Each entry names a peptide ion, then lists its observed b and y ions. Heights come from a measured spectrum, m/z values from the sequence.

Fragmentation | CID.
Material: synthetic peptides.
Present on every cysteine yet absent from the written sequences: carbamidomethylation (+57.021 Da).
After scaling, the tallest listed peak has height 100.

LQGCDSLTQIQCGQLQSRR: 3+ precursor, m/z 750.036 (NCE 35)
1003.978 ... 100.0 (y17(2+))
1004.505 ... 100.0 (y8)
837.939 ... 6.6 (y14(2+))
975.468 ... 3.7 (y16(2+))
794.423 ... 2.6 (y13(2+))
242.150 ... 2.1 (b2)
687.357 ... 2.1 (y11(2+))
566.786 ... 1.4 (y9(2+))
623.328 ... 1.3 (y10(2+))
574.229 ... 1.0 (b5)
502.756 ... 0.7 (y8(2+))
1068.008 ... 0.6 (y18(2+))
661.261 ... 0.4 (b6)
299.171 ... 0.4 (b3)
459.202 ... 0.3 (b4)
774.345 ... 0.3 (b7)
422.741 ... 0.2 (y7(2+))
330.201 ... 0.2 (y5(2+))
659.395 ... 0.1 (y5)
1116.535 ... 0.1 (b10)
844.475 ... 0.1 (y7)
1244.594 ... 0.1 (b11)
875.393 ... 0.1 (b8)
394.230 ... 0.1 (y6(2+))
331.220 ... 0.1 (y2)
787.453 ... 0.1 (y6)
273.659 ... 0.1 (y4(2+))
418.252 ... 0.1 (y3)
1245.648 ... 0.1 (y10)
1132.564 ... 0.1 (y9)

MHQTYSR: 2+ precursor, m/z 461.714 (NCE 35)
654.321 ... 100.0 (y5)
269.107 ... 70.3 (b2)
396.193 ... 41.6 (y6(2+))
526.262 ... 25.3 (y4)
397.165 ... 18.9 (b3)
791.379 ... 8.9 (y6)
425.214 ... 7.6 (y3)
175.119 ... 4.9 (y1)
262.151 ... 3.3 (y2)
498.213 ... 2.1 (b4)
748.308 ... 2.1 (b6)
661.276 ... 1.8 (b5)
331.142 ... 1.8 (b5(2+))

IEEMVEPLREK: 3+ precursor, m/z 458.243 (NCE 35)
630.319 ... 100.0 (y10(2+))
243.134 ... 50.9 (b2)
501.276 ... 44.5 (y8(2+))
321.700 ... 24.4 (y5(2+))
642.393 ... 17.9 (y5)
435.756 ... 15.9 (y7(2+))
372.177 ... 7.6 (b3)
503.217 ... 4.6 (b4)
386.222 ... 4.5 (y6(2+))
771.436 ... 4.4 (y6)
602.285 ... 4.4 (b5)
731.328 ... 3.7 (b6)
613.808 ... 1.9 (b10(2+))
870.504 ... 1.7 (y7)
432.257 ... 1.4 (y3)
545.341 ... 1.3 (y4)
147.113 ... 1.0 (y1)
549.287 ... 1.0 (b9(2+))
276.155 ... 0.5 (y2)
273.174 ... 0.2 (y4(2+))
1001.545 ... 0.2 (y8)
828.381 ... 0.1 (b7)
1097.566 ... 0.1 (b9)
941.465 ... 0.1 (b8)
138.581 ... 0.1 (y2(2+))

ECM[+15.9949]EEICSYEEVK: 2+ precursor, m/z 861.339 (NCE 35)
914.392 ... 100.0 (y7)
1027.476 ... 46.0 (y8)
754.362 ... 35.6 (y6)
1156.519 ... 16.2 (y9)
667.330 ... 12.6 (y5)
504.266 ... 11.1 (y4)
1285.562 ... 10.8 (y10)
808.285 ... 10.4 (b6)
716.802 ... 6.7 (y11(2+))
1432.597 ... 5.2 (y11)
1575.565 ... 4.6 (b12)
796.818 ... 4.2 (y12(2+))
375.224 ... 4.0 (y3)
968.316 ... 4.0 (b7)
695.201 ... 3.9 (b5)
1218.411 ... 3.2 (b9)
1476.496 ... 2.7 (b11)
1347.454 ... 2.5 (b10)
566.159 ... 1.5 (b4)
1055.348 ... 1.5 (b8)
290.081 ... 1.4 (b2)
437.116 ... 1.2 (b3)
246.181 ... 1.1 (y2)
643.284 ... 0.6 (y10(2+))
514.242 ... 0.3 (y8(2+))
1592.628 ... 0.1 (y12)

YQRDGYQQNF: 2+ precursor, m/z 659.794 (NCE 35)
577.255 ... 100.0 (b9(2+))
578.263 ... 98.0 (y9(2+))
911.401 ... 86.1 (b7)
1039.459 ... 77.8 (b8)
783.342 ... 57.5 (b6)
1027.459 ... 46.5 (y8)
448.230 ... 44.4 (b3)
563.257 ... 34.7 (b4)
620.279 ... 26.1 (b5)
520.233 ... 25.6 (b8(2+))
280.129 ... 23.7 (y2)
292.129 ... 22.8 (b2)
408.188 ... 19.7 (y3)
871.358 ... 16.1 (y7)
536.246 ... 14.7 (y4)
756.331 ... 6.8 (y6)
456.204 ... 6.1 (b7(2+))
699.310 ... 3.7 (y5)
1155.518 ... 3.1 (y9)
514.233 ... 2.3 (y8(2+))
392.175 ... 2.1 (b6(2+))
1153.502 ... 1.9 (b9)

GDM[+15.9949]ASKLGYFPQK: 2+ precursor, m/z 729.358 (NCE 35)
643.334 ... 100.0 (y11(2+))
372.224 ... 64.8 (y3)
1086.492 ... 52.4 (b10)
852.461 ... 51.6 (y7)
739.377 ... 41.9 (y6)
519.293 ... 34.7 (y4)
719.339 ... 29.9 (b7)
939.424 ... 21.8 (b9)
1067.588 ... 19.9 (y9)
980.556 ... 19.8 (y8)
478.160 ... 12.6 (b5)
1138.625 ... 11.7 (y10)
1311.604 ... 11.2 (b12)
656.306 ... 8.7 (b12(2+))
682.356 ... 8.7 (y5)
391.128 ... 6.6 (b4)
320.091 ... 5.6 (b3)
569.816 ... 5.2 (y10(2+))
606.255 ... 5.2 (b6)
1183.545 ... 4.5 (b11)
700.848 ... 4.4 (y12(2+))
776.361 ... 4.3 (b8)
275.171 ... 3.7 (y2)
534.298 ... 2.2 (y9(2+))
592.276 ... 1.6 (b11(2+))
470.216 ... 1.1 (b9(2+))
388.684 ... 1.0 (b8(2+))
370.192 ... 1.0 (y6(2+))
360.173 ... 0.6 (b7(2+))
1285.661 ... 0.4 (y11)

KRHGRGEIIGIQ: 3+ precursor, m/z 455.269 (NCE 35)
609.365 ... 100.0 (b11(2+))
552.823 ... 8.8 (b10(2+))
147.076 ... 6.6 (y1)
524.312 ... 4.5 (b9(2+))
618.352 ... 2.1 (y11(2+))
467.770 ... 1.3 (b8(2+))
411.228 ... 0.9 (b7(2+))
260.160 ... 0.8 (y2)
430.266 ... 0.8 (y4)
317.182 ... 0.6 (y3)
543.350 ... 0.4 (y5)
540.301 ... 0.3 (y10(2+))
318.196 ... 0.2 (b5(2+))
346.707 ... 0.1 (b6(2+))
285.203 ... 0.1 (b2)
143.105 ... 0.1 (b2(2+))
240.146 ... 0.1 (b4(2+))
635.385 ... 0.1 (b5)
692.406 ... 0.1 (b6)
672.393 ... 0.1 (y6)
479.284 ... 0.1 (b4)
821.449 ... 0.1 (b7)
729.414 ... 0.1 (y7)
934.533 ... 0.1 (b8)
942.537 ... 0.1 (y9)

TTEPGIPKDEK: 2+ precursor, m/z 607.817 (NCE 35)
599.304 ... 100.0 (b6)
883.488 ... 62.1 (y8)
939.478 ... 32.2 (b9)
442.248 ... 20.6 (y8(2+))
1012.531 ... 19.8 (y9)
616.330 ... 18.8 (y5)
276.155 ... 14.7 (y2)
506.769 ... 9.8 (y9(2+))
1068.521 ... 8.8 (b10)
786.436 ... 6.6 (y7)
824.451 ... 5.9 (b8)
391.182 ... 5.3 (y3)
429.198 ... 4.6 (b4)
534.764 ... 4.5 (b10(2+))
519.277 ... 4.1 (y4)
332.145 ... 4.0 (b3)
470.243 ... 3.4 (b9(2+))
412.729 ... 3.0 (b8(2+))
203.103 ... 2.6 (b2)
729.414 ... 2.2 (y6)
365.211 ... 1.1 (y6(2+))
696.356 ... 1.1 (b7)
393.721 ... 0.8 (y7(2+))

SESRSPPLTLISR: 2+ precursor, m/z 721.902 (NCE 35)
613.864 ... 100.0 (y11(2+))
896.556 ... 19.2 (y8)
983.588 ... 15.2 (y9)
460.215 ... 8.0 (b4)
678.386 ... 6.2 (y12(2+))
591.330 ... 5.6 (b11(2+))
547.247 ... 4.4 (b5)
448.782 ... 4.2 (y8(2+))
1068.568 ... 4.2 (b10)
702.451 ... 3.1 (y6)
478.246 ... 3.1 (b9(2+))
799.504 ... 2.9 (y7)
589.367 ... 2.8 (y5)
1181.652 ... 2.8 (b11)
1268.684 ... 2.7 (b12)
854.437 ... 2.6 (b8)
955.484 ... 2.5 (b9)
644.300 ... 2.3 (b6)
488.319 ... 2.1 (y4)
534.788 ... 2.0 (b10(2+))
570.348 ... 1.8 (y10(2+))
634.846 ... 1.7 (b12(2+))
262.151 ... 1.6 (y2)
400.255 ... 1.0 (y7(2+))
304.114 ... 0.9 (b3)
371.180 ... 0.9 (b7(2+))
492.298 ... 0.8 (y9(2+))
375.235 ... 0.8 (y3)
741.353 ... 0.6 (b7)
1226.722 ... 0.6 (y11)
322.654 ... 0.5 (b6(2+))
217.082 ... 0.4 (b2)
1139.690 ... 0.4 (y10)
1355.764 ... 0.1 (y12)